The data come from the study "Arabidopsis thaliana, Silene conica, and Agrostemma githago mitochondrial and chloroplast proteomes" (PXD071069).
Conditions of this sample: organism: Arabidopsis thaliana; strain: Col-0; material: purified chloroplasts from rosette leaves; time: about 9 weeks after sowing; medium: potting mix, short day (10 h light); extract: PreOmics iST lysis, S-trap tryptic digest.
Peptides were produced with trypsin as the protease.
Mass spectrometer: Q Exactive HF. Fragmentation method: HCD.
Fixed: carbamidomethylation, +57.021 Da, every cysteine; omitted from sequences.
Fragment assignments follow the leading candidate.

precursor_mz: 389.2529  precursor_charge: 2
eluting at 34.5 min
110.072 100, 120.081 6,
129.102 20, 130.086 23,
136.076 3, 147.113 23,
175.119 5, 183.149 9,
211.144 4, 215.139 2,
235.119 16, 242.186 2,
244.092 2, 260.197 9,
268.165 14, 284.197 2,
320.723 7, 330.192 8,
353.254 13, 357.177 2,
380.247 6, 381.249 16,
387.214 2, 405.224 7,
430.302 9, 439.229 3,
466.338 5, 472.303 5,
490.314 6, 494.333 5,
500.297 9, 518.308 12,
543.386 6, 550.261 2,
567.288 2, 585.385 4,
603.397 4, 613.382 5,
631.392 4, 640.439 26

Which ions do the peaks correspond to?
mz,ion
147.113,y1 +K
260.197,y2 +L
430.302,y4 +GI
543.386,y5 +I
640.439,y6 +P
320.723,y6++
235.119,b2 +HP
405.224,b4 +IG
518.308,b5 +I
631.392,b6 +L
129.102,y1-H2O
130.086,y1-NH3
242.186,y2-H2O
330.192,b3-H2O
387.214,b4-H2O
500.297,b5-H2O
613.382,b6-H2O
490.314,a5
603.397,a6
380.247,precursor-H2O++
183.149,internal PI-CO
211.144,internal PI
268.165,internal PIG
284.197,internal IGI
381.249,internal PIGI
494.333,internal PIGIL
110.072,imm(H)

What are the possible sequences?
HPIGILK, 0.99

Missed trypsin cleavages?
No.